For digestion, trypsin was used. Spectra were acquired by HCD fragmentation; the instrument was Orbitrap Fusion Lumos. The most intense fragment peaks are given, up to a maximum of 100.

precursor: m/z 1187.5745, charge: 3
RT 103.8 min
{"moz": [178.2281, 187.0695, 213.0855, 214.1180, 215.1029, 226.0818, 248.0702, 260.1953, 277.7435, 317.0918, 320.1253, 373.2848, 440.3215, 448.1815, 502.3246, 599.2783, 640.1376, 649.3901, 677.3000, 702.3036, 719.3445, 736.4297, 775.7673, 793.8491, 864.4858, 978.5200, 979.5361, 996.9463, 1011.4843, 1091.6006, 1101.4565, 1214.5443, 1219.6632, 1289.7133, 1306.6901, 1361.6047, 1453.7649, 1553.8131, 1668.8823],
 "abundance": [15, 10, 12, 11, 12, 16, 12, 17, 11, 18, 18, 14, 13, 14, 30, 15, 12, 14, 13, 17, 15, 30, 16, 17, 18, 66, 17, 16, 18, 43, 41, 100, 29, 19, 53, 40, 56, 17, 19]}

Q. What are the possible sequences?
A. DGFQQTSEHALFSC[+57.0215]SVVDVFSQLNQSFEIIK
Assignment confidence: 0.99
Not ruled out: none close

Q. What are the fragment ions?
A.
260.1953: y2
373.2848: y3
502.3246: y4
649.3901: y5
736.4297: y6
864.4858: y7
978.5200: y8
1091.6006: y9
1219.6632: y10
1306.6901: y11
1453.7649: y12
320.1253: b3
448.1815: b4
677.3000: b6
1101.4565: b10
1214.5443: b11
1361.6047: b12
215.1029: internal-VD
248.0702: internal-SC[+57.0215]

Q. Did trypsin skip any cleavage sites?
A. Count: 0.

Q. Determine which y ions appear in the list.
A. y2, y3, y4, y5, y6, y7, y8, y9, y10, y11 and y12.